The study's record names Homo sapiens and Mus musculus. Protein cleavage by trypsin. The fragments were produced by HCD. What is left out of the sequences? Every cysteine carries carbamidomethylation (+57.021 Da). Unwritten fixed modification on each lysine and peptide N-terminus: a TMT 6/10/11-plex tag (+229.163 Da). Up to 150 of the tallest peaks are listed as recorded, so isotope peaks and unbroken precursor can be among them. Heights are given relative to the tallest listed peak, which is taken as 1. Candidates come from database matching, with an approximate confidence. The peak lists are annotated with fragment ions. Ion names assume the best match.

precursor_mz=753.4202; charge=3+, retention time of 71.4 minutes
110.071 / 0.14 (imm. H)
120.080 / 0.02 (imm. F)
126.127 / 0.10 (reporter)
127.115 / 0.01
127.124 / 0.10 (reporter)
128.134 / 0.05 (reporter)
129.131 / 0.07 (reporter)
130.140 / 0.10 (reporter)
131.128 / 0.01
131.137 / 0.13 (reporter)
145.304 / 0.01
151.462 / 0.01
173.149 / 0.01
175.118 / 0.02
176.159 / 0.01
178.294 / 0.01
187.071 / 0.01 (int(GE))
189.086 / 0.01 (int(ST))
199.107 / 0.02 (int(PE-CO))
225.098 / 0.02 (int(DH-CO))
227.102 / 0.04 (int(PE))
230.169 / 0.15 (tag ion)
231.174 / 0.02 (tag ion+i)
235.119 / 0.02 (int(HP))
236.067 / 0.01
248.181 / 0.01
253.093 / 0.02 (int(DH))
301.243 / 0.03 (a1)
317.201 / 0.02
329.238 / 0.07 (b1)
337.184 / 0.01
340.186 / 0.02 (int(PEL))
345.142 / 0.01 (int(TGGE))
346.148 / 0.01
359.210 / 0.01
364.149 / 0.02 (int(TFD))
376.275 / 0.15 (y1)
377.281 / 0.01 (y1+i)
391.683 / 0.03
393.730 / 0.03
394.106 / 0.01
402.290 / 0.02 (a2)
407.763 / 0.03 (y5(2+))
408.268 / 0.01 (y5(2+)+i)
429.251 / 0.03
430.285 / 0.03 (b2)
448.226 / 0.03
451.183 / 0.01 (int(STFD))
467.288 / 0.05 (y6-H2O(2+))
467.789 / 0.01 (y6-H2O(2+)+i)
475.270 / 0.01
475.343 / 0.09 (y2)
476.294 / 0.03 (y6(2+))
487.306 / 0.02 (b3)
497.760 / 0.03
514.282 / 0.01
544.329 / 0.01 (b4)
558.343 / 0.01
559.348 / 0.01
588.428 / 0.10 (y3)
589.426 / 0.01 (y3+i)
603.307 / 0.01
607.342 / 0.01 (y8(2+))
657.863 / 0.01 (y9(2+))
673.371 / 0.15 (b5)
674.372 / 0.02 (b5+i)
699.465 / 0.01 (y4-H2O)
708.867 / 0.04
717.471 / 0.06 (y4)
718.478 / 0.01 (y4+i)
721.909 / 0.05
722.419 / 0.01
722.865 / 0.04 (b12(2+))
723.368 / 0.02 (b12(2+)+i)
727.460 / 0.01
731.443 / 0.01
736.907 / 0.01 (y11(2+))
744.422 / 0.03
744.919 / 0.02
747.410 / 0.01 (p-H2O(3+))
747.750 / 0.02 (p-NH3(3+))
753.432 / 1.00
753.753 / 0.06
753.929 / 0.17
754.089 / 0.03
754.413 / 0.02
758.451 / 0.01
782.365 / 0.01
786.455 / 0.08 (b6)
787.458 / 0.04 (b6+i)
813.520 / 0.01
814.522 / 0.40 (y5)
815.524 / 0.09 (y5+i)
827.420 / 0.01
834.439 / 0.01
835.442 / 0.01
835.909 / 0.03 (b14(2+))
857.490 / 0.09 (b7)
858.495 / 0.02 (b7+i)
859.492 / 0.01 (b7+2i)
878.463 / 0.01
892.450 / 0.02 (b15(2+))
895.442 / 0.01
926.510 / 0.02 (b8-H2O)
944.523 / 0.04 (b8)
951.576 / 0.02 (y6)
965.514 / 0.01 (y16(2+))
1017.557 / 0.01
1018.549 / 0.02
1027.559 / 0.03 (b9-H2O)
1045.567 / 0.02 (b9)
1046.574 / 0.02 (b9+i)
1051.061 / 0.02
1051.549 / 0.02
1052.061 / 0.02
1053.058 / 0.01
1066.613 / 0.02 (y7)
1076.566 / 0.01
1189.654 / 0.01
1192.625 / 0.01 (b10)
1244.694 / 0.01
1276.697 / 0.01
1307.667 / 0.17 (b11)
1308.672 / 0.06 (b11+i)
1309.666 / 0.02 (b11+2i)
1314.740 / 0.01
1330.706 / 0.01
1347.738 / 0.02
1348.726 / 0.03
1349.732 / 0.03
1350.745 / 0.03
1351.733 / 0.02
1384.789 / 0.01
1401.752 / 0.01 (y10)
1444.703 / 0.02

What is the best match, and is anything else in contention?
VTGGEIASTFDHPELVK [0.99]

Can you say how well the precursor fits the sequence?
By calculation the m/z is 753.4193, which means an error of +1.2 ppm.